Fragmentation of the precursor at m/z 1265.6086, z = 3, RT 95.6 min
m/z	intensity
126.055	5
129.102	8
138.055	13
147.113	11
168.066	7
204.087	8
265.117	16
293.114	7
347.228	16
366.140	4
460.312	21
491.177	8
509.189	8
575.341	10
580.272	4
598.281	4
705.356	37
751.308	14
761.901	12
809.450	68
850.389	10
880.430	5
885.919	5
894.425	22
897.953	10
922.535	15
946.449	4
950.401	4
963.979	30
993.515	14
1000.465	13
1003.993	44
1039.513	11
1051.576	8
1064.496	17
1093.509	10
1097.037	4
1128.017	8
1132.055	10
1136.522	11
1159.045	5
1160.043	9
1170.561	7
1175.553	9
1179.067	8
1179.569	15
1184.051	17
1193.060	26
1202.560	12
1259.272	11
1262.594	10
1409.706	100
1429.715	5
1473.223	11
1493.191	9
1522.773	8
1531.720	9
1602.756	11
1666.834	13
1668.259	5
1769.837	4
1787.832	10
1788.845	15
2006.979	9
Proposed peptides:
#1 EYTDLEVSHKSEIANAPDGAGSLPC[Carbamidomethyl]TELPHDLSLK isolated at M+1 - 90%
Modified residues: carbamidomethylation on C25
Molecular formula: C163H257N43O59S
Calculated monoisotopic mass: 3792.8152 Da
Bonds covered: 20 of 34
Taxon: Homo sapiens
Precursor neutral mass: 3793.804 Da (M+1 peak)
Ion assignments:
126.055	5	none
129.102	8	y1-H2O
138.055	13	none
147.113	11	y1
168.066	7	none
204.087	8	none
265.117	16	a2
293.114	7	b2
347.228	16	y3
366.140	4	none
460.312	21	y4
491.177	8	b4-H2O
509.189	8	b4
575.341	10	y5
580.272	4	none
598.281	4	none
705.356	37	y12(2+)
751.308	14	b6
761.901	12	y13(2+)
809.450	68	y7
850.389	10	b7
880.430	5	none
885.919	5	b16-NH3(2+)
894.425	22	b16(2+)
897.953	10	y17(2+)
922.535	15	y8
946.449	4	none
950.401	4	none
963.979	30	none
993.515	14	none
1000.465	13	b18(2+)
1003.993	44	y19(2+)
1039.513	11	y20(2+)
1051.576	8	y9
1064.496	17	b20(2+)
1093.509	10	none
1097.037	4	none
1128.017	8	b22-NH3(2+)
1132.055	10	y22(2+)
1136.522	11	b22(2+)
1159.045	5	none
1160.043	9	none
1170.561	7	none
1175.553	9	none
1179.067	8	none
1179.569	15	none
1184.051	17	b23-H2O(2+)
1193.060	26	b23(2+)
1202.560	12	b10
1259.272	11	prec-H2O(3+)
1262.594	10	none
1409.706	100	y12
1429.715	5	none
1473.223	11	none
1493.191	9	b28(2+)
1522.773	8	none
1531.720	9	b13
1602.756	11	b14
1666.834	13	y15
1668.259	5	none
1769.837	4	b16-H2O
1787.832	10	b16
1788.845	15	b16 iso1
2006.979	9	y19

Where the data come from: Sampled organism(s): Homo sapiens. The sample: method: strong cation exchange fractionation; extract: strong cation exchange peptide fraction; fraction: SCX fraction 4. Enzyme used for proteolysis: trypsin. The method of fragmentation was HCD.